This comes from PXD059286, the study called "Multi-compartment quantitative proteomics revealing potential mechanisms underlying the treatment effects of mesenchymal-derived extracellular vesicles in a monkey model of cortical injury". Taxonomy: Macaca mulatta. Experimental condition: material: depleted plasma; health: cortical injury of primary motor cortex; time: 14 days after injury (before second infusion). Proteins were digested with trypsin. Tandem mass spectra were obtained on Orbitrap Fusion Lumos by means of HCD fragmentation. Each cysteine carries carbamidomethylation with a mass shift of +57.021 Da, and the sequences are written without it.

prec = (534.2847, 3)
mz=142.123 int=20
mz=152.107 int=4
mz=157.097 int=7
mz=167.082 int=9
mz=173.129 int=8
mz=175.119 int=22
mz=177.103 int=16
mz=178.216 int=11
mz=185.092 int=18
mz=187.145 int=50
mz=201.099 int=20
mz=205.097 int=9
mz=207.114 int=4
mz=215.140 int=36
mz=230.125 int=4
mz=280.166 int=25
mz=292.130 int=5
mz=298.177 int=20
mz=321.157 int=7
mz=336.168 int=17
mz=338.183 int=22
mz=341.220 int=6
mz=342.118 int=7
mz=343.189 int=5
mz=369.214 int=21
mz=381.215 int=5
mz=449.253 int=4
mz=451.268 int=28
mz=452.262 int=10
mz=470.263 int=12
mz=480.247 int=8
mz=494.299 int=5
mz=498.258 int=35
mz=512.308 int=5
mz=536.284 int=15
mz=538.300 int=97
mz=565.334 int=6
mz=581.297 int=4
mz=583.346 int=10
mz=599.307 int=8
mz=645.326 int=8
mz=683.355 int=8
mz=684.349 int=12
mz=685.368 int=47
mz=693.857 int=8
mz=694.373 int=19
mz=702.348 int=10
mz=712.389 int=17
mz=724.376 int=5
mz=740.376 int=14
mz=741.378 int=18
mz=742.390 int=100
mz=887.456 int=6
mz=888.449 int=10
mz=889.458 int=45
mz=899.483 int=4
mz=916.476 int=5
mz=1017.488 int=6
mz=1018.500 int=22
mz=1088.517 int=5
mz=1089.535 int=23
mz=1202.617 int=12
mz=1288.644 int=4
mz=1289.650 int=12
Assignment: ITPSLAEFGFSLYR - almost certain
Modified residues: none | Calculated mass: 1599.8297 Da | Intensity explained: 75% | Cleavages seen: 12 of 13 | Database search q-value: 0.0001 | Order not shown by the fragments: I1-T2
Assigned peaks: internal-PS-CO (157.097) | internal-PS-H2O (167.082) | y1 (175.119) | internal-FG-CO (177.103) | internal-PS (185.092) | a2 (187.145) | internal-FG (205.097) | b2 (215.140) | internal-PSL-H2O (280.166) | internal-GFS (292.130) | internal-PSL (298.177) | y2-NH3 (321.157) | y2 (338.183) | y5 2+ (343.189) | internal-PSLA (369.214) | b4-H2O (381.215) | y3 (451.268) | b5-H2O (494.299) | internal-PSLAE (498.258) | b5 (512.308) | y4 (538.300) | b6-H2O (565.334) | b6 (583.346) | y11 2+ (645.326) | y5 (685.368) | y12 2+ (693.857) | b7-H2O (694.373) | b7 (712.389) | y6-H2O (724.376) | y6 (742.390) | y7 (889.458) | b9 (916.476) | y8 (1018.500) | y9 (1089.535) | y10 (1202.617) | y11 (1289.650)